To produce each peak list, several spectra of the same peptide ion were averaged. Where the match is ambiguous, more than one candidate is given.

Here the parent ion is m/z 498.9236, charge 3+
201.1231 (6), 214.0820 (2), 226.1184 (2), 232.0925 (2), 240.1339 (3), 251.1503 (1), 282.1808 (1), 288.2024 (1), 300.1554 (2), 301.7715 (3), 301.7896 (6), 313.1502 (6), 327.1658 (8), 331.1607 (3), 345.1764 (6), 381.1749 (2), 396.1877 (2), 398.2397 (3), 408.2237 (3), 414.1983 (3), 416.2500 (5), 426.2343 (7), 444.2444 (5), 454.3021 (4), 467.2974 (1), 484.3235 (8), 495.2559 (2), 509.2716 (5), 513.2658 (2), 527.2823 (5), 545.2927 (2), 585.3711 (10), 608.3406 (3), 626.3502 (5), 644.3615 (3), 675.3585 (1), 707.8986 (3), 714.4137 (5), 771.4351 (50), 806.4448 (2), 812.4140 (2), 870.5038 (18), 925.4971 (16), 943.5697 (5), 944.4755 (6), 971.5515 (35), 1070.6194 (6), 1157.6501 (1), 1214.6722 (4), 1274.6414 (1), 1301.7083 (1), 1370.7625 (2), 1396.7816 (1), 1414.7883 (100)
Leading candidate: LS[Phospho]GSVTVGETPVIR 70% or LSGSVT[Phospho]VGETPVIR 15% or LSGS[Phospho]VTVGETPVIR 15%
Too few site-determining ions to place the modification firmly.
Source protein: PTS system glucose-specific EIIA component (crr, P69783)
Residues: 153-166
Organism: Escherichia coli
Marked peaks, taking the likeliest candidate: y2 at 288.2024, y4 at 484.3235, y5 at 585.3711, y6 at 714.4137, y7 at 771.4351, y8 at 870.5038, y9 at 971.5515, y10 at 1070.6194, y11 at 1157.6501, y12 at 1214.6722, y4-NH3 at 467.2974, b3-H3PO4 at 240.1339, b4-H3PO4 at 327.1658, b5-H3PO4 at 426.2343, b6-H3PO4 at 527.2823, b7-H3PO4 at 626.3502, b9-H3PO4 at 812.4140, VT internal at 201.1231, GSVT internal at 345.1764

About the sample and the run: Sample: Escherichia coli. MS/MS fragmentation: HCD.